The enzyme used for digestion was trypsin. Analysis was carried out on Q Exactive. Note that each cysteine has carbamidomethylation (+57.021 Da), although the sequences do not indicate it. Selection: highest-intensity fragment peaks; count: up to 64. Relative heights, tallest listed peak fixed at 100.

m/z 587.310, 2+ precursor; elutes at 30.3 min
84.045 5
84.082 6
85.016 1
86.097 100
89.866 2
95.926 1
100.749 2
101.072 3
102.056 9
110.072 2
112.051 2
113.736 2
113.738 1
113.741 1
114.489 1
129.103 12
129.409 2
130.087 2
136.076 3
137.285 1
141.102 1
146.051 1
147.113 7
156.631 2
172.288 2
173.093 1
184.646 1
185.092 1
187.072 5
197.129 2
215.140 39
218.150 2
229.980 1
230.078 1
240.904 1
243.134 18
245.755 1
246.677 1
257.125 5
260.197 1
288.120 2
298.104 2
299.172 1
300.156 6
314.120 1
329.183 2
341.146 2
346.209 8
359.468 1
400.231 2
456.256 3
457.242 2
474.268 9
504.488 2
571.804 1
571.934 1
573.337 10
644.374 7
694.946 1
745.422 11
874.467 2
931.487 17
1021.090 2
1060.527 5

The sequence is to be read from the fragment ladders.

Precursor record: m/z 587.310 | charge 2+ | neutral mass 1172.605 Da.

From a start of water plus a proton (19.018), the y ions read from the C-terminal end:
y1 147.113: +128.095 = K
y2 218.150: +71.037 = A
y3 346.209: +128.059 = Q
y4 474.268: +128.059 = Q
y5 573.337: +99.069 = V
y6 644.374: +71.037 = A
y7 745.422: +101.048 = T
y8 874.467: +129.045 = E
y9 931.487: +57.020 = G
y10 1060.527: +129.040 = E
Gap between the last y ion and the whole peptide (MH+): 113.09 = L/I

b ladder from the N-terminus, baseline proton = 1.007:
b2 243.134: +242.127 = a gap, perhaps E + L/I, or K + N
b3 300.156: +57.022 = G

matched_peptide = IEGETAVQQAK; calculated_mass = 1172.604 Da. Caveat: nothing in these steps tells L from I.

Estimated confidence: 0.99
Matched peaks: 147.113 y1 | 218.150 y2 | 346.209 y3 | 474.268 y4 | 573.337 y5 | 644.374 y6 | 745.422 y7 | 874.467 y8 | 931.487 y9 | 1060.527 y10 | 243.134 b2 | 300.156 b3 | 129.103 y1-18 | 130.087 y1-17 | 329.183 y3-17 | 456.256 y4-18 | 457.242 y4-17 | 215.140 a2 | 173.093 internal TA | 187.072 internal EG | 257.125 internal QQ | 288.120 internal GET | 299.172 internal AVQ | 84.045 Imm-E-18 | 84.082 Imm-K-17 | 86.097 Imm-L/I | 101.072 Imm-Q | 102.056 Imm-E